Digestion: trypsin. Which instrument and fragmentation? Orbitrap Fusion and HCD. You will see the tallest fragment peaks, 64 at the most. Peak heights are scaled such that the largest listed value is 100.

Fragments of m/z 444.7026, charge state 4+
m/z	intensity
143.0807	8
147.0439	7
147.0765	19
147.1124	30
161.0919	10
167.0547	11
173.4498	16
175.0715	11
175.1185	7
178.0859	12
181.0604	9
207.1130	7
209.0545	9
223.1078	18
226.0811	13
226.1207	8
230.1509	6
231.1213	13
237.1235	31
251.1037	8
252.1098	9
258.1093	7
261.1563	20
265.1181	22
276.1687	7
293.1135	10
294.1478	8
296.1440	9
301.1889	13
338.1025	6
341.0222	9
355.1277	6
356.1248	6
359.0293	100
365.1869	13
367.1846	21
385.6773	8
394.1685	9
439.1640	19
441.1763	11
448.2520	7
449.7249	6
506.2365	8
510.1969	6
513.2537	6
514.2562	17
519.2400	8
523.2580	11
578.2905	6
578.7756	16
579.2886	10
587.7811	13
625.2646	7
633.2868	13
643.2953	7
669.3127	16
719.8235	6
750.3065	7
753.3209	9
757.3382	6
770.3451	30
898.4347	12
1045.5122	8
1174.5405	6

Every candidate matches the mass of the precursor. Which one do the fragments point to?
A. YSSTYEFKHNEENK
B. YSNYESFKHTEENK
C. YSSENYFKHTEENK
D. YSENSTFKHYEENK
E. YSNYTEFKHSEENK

Candidate A.

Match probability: 99%
Ion assignments:
147.1124 y1
223.1078 a2
251.1037 b2
261.1563 y2
385.6773 y6(2+)
449.7249 y7(2+)
510.1969 int(HNEE)
514.2562 y8-H2O(2+)
519.2400 y4
523.2580 y8(2+)
578.7756 y9-H2O(2+)
587.7811 y9(2+)
633.2868 y5
669.3127 y10(2+)
753.3209 y6-NH3
770.3451 y6
898.4347 y7
1045.5122 y8
1174.5405 y9